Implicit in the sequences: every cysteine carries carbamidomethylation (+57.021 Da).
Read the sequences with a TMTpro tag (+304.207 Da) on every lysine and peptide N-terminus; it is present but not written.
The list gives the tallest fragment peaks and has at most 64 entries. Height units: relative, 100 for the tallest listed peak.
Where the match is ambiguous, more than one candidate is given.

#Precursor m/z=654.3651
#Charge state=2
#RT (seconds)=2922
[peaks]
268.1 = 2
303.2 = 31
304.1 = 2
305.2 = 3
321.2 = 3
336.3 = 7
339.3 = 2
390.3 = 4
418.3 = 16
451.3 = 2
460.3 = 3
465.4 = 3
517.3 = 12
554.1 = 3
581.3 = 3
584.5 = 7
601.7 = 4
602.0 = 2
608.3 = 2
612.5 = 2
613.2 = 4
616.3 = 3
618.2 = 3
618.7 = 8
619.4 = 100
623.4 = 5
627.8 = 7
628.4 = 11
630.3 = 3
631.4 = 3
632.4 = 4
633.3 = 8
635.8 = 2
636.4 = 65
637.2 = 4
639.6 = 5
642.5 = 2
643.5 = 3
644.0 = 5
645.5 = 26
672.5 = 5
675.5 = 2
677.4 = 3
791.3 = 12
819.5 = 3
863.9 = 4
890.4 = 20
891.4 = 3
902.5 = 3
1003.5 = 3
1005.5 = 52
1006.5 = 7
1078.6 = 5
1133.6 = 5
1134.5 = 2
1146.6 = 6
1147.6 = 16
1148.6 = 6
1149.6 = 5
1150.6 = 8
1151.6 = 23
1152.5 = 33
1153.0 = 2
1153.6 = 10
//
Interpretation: LVGTGSADGAR, confident, 99%
PTMs: only the fixed ones
Formula: C48[13C]7H95N15[15N]2O19
Calculated monoisotopic mass: 1306.7166 Da
Bond coverage: 6 of 10
From protein: Uncharacterized protein (KY5_0160c, A0A291Q100)
Residues: 633-643
Protein's organism: Streptomyces formicae
Precursor neutral mass: 1306.716 Da
Peptide ends: one end was not made by the enzyme
Order not fixed by the main ion series: G3-T4, G5-S6, A7-D8, G9-A10
Fragment ions:
303.2,y3
390.3,a1
418.3,b1
517.3,b2
616.3,y7-NH3
633.3,y7
645.5,precursor-H2O²⁺
675.5,b4
791.3,y9
819.5,b6
890.4,y10
891.4,y10 13C
1005.5,b8
1006.5,b8 13C
1133.6,b10
1134.5,b10 13C

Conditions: organism=Streptomyces formicae. Experimental condition: material: whole-cell biomass; medium: SFM agar; time: 5 days growth. Proteins were proteolysed with trypsin. Acquisition details: instrument Orbitrap Eclipse, fragmentation CID. Fragment tolerance: 0.5 m/z.